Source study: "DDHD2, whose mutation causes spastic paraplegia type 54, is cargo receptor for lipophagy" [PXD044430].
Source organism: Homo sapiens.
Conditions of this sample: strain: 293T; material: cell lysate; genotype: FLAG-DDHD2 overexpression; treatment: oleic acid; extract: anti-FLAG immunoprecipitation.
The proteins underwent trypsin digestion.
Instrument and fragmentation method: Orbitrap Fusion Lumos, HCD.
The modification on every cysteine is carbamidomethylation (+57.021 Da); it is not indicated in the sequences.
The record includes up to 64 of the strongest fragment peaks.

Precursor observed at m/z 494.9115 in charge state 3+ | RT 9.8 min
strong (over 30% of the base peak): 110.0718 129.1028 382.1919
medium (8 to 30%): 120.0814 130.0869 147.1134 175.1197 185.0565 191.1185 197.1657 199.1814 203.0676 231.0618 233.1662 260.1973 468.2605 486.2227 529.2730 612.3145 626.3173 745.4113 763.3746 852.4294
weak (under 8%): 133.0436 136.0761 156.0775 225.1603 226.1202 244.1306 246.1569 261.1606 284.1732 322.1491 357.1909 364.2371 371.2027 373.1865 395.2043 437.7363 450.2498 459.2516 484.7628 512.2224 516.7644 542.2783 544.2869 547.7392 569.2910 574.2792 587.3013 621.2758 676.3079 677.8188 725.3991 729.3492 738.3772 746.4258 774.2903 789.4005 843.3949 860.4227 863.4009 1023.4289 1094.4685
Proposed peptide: KLFACEEHPSHK
How sure: 0.99
Precursor error: +2.8 ppm | Intensity explained: 48% | Backbone bonds with an ion: 9 of 11 | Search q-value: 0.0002 | Source protein: BAG family molecular chaperone regulator 5 (BAG5, Q9UL15) | Protein positions: 356-367 | Species: Homo sapiens | Precursor neutral mass: 1481.713 Da
What each peak is: 110.0718 -> Imm-H, 120.0814 -> Imm-F, 129.1028 -> y1-H2O+, 130.0869 -> y1-NH3+, 133.0436 -> Imm-C(cam), 147.1134 -> y1+, 225.1603 -> b2-NH3+, 226.1202 -> y4-NH3++, 284.1732 -> y2+, 371.2027 -> y3+, 450.2498 -> y4-H2O+, 468.2605 -> y4+, 512.2224 -> y8++, 547.7392 -> y9++, 587.3013 -> y5-H2O+, 621.2758 -> y10++, 677.8188 -> y11++, 863.4009 -> y7+, 1023.4289 -> y8+, 1094.4685 -> y9+